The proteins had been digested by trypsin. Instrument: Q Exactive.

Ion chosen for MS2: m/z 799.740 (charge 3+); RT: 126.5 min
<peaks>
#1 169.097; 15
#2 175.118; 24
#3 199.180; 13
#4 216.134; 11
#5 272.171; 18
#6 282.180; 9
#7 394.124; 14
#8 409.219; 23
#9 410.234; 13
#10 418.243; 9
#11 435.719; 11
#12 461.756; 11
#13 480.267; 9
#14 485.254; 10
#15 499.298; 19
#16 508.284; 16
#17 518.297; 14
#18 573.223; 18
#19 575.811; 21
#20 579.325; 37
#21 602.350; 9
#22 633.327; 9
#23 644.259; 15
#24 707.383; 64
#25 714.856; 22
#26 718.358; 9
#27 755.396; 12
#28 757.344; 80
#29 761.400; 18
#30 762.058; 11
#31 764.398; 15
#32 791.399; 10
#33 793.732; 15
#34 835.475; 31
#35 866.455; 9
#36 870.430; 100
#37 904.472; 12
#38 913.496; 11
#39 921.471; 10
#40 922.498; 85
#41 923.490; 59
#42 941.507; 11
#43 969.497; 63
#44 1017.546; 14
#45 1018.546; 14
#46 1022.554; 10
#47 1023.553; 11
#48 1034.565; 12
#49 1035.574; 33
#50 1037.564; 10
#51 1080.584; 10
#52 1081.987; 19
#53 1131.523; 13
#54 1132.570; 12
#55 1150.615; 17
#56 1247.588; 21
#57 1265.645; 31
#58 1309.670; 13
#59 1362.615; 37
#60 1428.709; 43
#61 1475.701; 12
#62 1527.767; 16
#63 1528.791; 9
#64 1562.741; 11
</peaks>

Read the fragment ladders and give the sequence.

Converting the precursor at m/z 799.740 (3+) to neutral mass gives 2396.198 Da.

y series (read from the C-terminus; start 19.018, water plus a proton):
y1 175.118: +156.100 = R
y3 409.219: +234.101 = tentatively A + Y, or F + S, or H + P, order unknown
y4 508.284: +99.065 = V
y5 579.325: +71.041 = A
y6 707.383: +128.058 = Q
y7 835.475: +128.092 = K
y8 922.498: +87.023 = S
y10 1150.615: +228.117 = tentatively D + L/I, or E + V, order unknown
y11 1265.645: +115.030 = D
y12 1428.709: +163.064 = Y
y13 1527.767: +99.058 = V
MH+ exceeds the last y ion by 869.44, corresponding to an unread stretch

b ladder as read from the N-terminus, with a proton (1.007) as the base:
b? 573.223: +572.216 = an unread stretch
b? 644.259: +71.036 = A
b? 757.344: +113.085 = L/I
b? 870.430: +113.086 = L/I
b? 969.497: +99.067 = V
b? 1132.570: +163.073 = Y
b? 1247.588: +115.018 = D
b? 1362.615: +115.027 = D
b? 1475.701: +113.086 = L/I
b? 1562.741: +87.040 = S

Result: [572.216]ALLVYDDLSKQAV[234.101]R, incomplete where a mass is shown. Leu and Ile weigh the same, so both are written L.

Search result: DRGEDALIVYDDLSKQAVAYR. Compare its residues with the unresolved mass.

Gap 572.216 -> DRGED (572.219)
Gap 234.101 -> AY (234.100)
The peptide's calculated mass is 2396.197 Da.

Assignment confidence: 99%
Labelled peaks: 175.118: y1 +R, 409.219: y3 +AY, 508.284: y4 +V, 579.325: y5 +A, 707.383: y6 +Q, 835.475: y7 +K, 418.243: y7^2+, 922.498: y8 +S, 461.756: y8^2+, 518.297: y9^2+ +L, 1150.615: y10 +D, 575.811: y10^2+, 1265.645: y11 +D, 633.327: y11^2+, 1428.709: y12 +Y, 714.856: y12^2+, 1527.767: y13 +V, 764.398: y13^2+, 761.400: y20^3+, 573.223: b5, 644.259: b6 +A, 757.344: b7 +L, 870.430: b8 +I, 435.719: b8^2+, 969.497: b9 +V, 485.254: b9^2+, 1132.570: b10 +Y, 1247.588: b11 +D, 1362.615: b12 +D, 1475.701: b13 +L, 1562.741: b14 +S, 755.396: y13-H2O^2+, 904.472: y16-NH3^2+, 941.507: a9, 793.732: prec-H2O^3+, 216.134: int. SK, 394.124: int. YDD